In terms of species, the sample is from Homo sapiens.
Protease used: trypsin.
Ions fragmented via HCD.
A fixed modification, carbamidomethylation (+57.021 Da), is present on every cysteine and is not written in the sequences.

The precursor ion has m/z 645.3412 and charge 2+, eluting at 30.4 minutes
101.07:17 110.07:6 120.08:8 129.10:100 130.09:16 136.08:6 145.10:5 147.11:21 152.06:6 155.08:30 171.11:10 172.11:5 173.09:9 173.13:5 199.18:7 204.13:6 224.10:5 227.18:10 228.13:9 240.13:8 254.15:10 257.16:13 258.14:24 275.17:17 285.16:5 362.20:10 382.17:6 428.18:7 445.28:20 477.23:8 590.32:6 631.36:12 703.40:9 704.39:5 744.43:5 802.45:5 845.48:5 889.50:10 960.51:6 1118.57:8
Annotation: {"101.07": "immonium Q", "129.10": "y(1)-H2O", "130.09": "y(1)-NH3", "147.11": "y(1)", "172.11": "b(1)", "257.16": "y(2)-H2O", "258.14": "y(2)-NH3", "275.17": "y(2)", "428.18": "b(4)-NH3", "445.28": "y(4)", "631.36": "y(5)", "744.43": "y(6)", "845.48": "y(7)", "960.51": "y(8)", "1118.57": "y(10)"}
Putative IDs: {"(+43.01)-KSADTLWGIQK": "90%"}
Formula: C57H92N16O18; Monoisotopic mass: 1288.6776 Da; Share of listed intensity explained: 57%; Species: Homo sapiens; Neutral mass: 1288.668 Da; Stretches of unproven order: S2-A3, G8-I9